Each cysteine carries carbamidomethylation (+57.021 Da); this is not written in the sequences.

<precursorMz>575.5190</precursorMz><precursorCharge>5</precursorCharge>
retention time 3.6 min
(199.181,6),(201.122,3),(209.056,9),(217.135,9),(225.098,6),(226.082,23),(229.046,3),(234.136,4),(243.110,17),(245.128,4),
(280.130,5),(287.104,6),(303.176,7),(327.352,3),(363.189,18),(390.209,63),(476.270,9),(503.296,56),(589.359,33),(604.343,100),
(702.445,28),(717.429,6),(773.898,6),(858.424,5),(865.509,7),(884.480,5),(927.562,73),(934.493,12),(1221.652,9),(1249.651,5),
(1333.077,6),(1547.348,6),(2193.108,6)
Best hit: NQIDNLEHVLLASFSHKPIITLSQR
Reliability: 90%
PTMs: none
Formula: C128H209N37O38
Intensity explained: 65%
Backbone bonds with an ion: 8 of 24
Protein match: Adenosylmethionine-8-amino-7-oxononanoate aminotransferase (bioA, Q9ZKM5)
Residues: 74-98
Species: Helicobacter pylori
Peaks accounted for:
| m/z | ion |
|---|---|
| 604.343 | y5 |
| 927.562 | y8 |
| 390.209 | y3 |
| 503.296 | y4 |
| 226.082 | b2-NH3 |
| 243.110 | b2 |
| 476.270 | y12³⁺ |
| 303.176 | y2 |
| 225.098 | b2-H2O |
| 717.429 | y6 |
| 201.122 | int(LS) |

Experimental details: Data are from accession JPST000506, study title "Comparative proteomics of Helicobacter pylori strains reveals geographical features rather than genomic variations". Conditions of this sample: organism: Helicobacter pylori. The digestion used trypsin.